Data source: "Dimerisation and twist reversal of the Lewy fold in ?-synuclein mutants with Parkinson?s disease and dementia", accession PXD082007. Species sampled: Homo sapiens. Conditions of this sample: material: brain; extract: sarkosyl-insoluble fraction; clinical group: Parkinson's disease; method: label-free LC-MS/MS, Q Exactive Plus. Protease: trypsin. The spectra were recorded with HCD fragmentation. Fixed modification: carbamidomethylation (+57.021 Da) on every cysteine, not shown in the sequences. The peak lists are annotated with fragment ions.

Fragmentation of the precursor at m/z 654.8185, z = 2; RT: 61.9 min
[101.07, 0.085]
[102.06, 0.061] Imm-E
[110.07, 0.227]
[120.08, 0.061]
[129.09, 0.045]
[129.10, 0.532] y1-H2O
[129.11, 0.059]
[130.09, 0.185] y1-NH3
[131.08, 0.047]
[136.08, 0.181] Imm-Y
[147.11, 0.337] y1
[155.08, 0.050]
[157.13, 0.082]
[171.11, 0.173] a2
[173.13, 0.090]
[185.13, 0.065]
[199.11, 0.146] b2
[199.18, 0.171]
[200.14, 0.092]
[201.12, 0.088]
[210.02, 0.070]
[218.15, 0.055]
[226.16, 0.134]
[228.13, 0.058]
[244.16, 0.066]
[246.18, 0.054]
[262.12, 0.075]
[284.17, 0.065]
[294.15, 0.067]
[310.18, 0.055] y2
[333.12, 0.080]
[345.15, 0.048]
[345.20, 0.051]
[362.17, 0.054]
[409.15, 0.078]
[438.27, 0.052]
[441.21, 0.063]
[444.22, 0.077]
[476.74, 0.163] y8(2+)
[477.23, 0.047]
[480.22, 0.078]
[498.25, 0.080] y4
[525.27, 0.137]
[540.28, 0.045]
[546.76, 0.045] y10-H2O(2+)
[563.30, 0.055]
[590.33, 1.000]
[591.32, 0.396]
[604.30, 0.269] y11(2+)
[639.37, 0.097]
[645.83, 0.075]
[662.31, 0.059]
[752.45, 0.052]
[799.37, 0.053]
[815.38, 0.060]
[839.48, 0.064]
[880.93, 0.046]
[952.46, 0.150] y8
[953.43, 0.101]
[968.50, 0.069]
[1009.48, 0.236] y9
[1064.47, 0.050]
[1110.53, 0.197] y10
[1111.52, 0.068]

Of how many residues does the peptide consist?
Residue count: 12.

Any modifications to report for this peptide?
No, none.

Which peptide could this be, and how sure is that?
{"TPTGPELDTSYK": "99%"}